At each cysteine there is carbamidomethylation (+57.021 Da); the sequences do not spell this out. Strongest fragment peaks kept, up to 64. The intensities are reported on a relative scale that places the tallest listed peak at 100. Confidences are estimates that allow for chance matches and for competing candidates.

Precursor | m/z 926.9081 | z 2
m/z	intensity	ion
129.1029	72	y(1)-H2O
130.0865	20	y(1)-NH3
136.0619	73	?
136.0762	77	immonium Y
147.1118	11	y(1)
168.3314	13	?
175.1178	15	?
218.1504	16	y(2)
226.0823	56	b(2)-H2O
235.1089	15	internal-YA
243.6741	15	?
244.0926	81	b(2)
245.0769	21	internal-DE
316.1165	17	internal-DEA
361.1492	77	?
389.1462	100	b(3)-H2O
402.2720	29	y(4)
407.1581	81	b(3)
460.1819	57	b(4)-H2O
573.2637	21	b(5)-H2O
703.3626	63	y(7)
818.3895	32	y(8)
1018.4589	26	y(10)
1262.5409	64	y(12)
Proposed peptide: ENYAIDEAEN[Deamidated]GDEAIAK
Reliability: 0.99
PTMs: deamidation on N10
Bonds covered: 9 of 16
Measured neutral mass: 1851.802 Da
Order taken from the database: E1-N2, A4-I5, D6-E7, A8-E9, G11-E13, A14-I15

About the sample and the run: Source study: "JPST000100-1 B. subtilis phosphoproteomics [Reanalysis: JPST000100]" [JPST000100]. The sample was prepared from Bacillus subtilis. Sample details: extract: phosphopeptide enrichment. Digested with trypsin. Measured on TripleTOF 5600.